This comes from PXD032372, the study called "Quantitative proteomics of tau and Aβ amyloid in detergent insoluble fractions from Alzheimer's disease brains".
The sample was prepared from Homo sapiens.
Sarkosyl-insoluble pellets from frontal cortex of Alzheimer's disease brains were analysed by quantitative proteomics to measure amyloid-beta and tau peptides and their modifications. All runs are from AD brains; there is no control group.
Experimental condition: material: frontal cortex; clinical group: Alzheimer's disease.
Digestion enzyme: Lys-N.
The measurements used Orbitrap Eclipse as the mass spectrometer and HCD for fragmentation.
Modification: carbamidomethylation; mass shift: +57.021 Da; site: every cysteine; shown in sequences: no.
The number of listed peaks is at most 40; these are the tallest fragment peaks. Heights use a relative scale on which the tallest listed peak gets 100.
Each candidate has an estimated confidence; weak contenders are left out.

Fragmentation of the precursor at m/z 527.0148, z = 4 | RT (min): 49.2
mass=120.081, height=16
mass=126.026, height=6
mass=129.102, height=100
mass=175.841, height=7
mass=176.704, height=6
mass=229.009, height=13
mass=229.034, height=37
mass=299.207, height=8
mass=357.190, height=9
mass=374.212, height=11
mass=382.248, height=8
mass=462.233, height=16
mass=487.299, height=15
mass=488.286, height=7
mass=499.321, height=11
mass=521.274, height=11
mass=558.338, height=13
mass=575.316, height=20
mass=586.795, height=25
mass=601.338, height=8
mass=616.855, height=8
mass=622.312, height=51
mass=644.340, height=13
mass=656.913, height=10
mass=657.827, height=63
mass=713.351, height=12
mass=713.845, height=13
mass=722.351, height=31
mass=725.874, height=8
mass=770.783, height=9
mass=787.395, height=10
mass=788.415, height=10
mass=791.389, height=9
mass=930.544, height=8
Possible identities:
#1 KFADLSEAANRN[Deamidated]NDALRQA, probability 0.50
#2 KFADLSEAAN[Deamidated]RNNDALRQA, probability 0.30
#3 KFADLSEAANRNN[Deamidated]DALRQA, probability 0.20
The doubt is over which residue is modified.
Protein match: Vimentin (VIM, P08670); Location: 294-312
Ion assignments, taking the likeliest candidate: 657.827: y12++; 622.312: y11++; 722.351: y13++; 586.795: y10++; 575.316: b5; 462.233: b4; 120.081: immonium F; 487.299: y4; 558.338: y5; 644.340: b6-H2O; 713.845: y13-NH3++; 713.351: y13-H2O++; 374.212: y3; 787.395: y7; 791.389: b7; 357.190: y3-NH3